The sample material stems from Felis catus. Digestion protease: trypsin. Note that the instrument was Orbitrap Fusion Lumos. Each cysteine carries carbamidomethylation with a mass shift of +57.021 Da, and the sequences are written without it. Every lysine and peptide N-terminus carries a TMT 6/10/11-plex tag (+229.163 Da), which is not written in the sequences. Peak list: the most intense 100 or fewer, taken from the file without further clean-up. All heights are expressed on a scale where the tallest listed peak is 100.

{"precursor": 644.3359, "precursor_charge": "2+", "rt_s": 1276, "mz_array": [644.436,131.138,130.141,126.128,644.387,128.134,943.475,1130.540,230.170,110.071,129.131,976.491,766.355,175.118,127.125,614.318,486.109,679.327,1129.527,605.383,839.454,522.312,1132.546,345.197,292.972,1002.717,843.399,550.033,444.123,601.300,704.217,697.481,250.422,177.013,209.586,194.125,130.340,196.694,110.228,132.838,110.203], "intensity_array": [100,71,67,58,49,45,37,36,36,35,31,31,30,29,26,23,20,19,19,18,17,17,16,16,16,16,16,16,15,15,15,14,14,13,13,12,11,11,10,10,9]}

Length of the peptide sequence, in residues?
9 residues long.

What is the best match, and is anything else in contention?
DYGNSPLHR
Confidence: confident

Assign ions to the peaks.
{"175.118": "y1", "522.312": "y4", "943.475": "y8", "345.197": "b1", "679.327": "b4", "766.355": "b5", "976.491": "b7", "110.071": "Imm-H", "230.170": "whole tag", "126.128": "reporter", "127.125": "reporter", "128.134": "reporter", "129.131": "reporter", "130.141": "reporter", "131.138": "reporter"}